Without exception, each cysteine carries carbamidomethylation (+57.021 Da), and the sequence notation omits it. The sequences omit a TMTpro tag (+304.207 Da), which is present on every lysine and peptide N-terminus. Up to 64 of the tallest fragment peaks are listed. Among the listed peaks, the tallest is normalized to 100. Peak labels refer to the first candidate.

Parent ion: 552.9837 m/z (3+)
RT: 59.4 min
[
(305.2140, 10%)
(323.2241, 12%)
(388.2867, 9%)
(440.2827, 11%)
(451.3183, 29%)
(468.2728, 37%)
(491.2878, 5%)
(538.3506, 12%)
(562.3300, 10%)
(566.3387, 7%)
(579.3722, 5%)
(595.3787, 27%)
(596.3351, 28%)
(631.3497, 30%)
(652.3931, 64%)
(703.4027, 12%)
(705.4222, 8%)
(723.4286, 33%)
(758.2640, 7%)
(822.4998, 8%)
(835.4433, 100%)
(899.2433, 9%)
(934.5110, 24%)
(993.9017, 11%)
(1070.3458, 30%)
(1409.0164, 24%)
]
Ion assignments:
ion	m/z
b4	835.4433
y4	652.3931
y5	723.4286
y1	451.3183
b5	934.5110
y2	538.3506
tag ion	305.2140
b2	562.3300
y6	822.4998
y5-H2O	705.4222
b1	491.2878
Putative IDs:
* WACLVAGGSK: 99%
Mods: only the fixed ones
Error: -1.3 ppm
Bonds covered: 7 of 9
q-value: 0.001
Organism: Homo sapiens
Stretches of unproven order: C3-L4

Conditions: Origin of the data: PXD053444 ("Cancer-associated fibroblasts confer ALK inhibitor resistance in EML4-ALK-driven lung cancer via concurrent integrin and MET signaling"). Source species: Homo sapiens. Enzyme: trypsin. The peptides were measured on Q Exactive.